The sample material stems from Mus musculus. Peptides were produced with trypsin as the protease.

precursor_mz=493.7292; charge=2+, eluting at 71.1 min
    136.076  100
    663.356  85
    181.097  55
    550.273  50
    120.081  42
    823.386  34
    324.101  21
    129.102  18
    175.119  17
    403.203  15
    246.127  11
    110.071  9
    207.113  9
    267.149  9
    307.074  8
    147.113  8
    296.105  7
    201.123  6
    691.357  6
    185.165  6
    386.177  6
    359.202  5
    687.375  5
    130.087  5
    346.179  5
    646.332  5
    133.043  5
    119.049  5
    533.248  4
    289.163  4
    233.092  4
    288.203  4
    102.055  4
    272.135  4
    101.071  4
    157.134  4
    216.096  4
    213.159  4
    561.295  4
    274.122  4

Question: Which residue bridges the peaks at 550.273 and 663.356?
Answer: Difference 113.083, in line with leucine or isoleucine (L/I) (residue mass 113.084).

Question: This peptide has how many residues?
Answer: It has 7 residues.

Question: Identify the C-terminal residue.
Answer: Arginine, written R.

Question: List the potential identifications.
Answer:
* YC(cam)LFNNR [near certain, 99%]

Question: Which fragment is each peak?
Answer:
120.081: Imm-F
133.043: Imm-C(cam)
136.076: Imm-Y
175.119: y(1)
246.127: internal C(cam)L-CO
272.135: y(2)-NH3
274.122: internal C(cam)L
289.163: y(2)
296.105: a(2)
324.101: b(2)
386.177: y(3)-NH3
403.203: y(3)
533.248: y(4)-NH3
550.273: y(4)
646.332: y(5)-NH3
663.356: y(5)
823.386: y(6)

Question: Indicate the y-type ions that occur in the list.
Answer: y1, y2, y3, y4, y5 and y6.

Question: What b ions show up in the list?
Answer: b2.

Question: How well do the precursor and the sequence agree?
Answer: From the calculated m/z, 493.7293, an error of -0.1 ppm follows.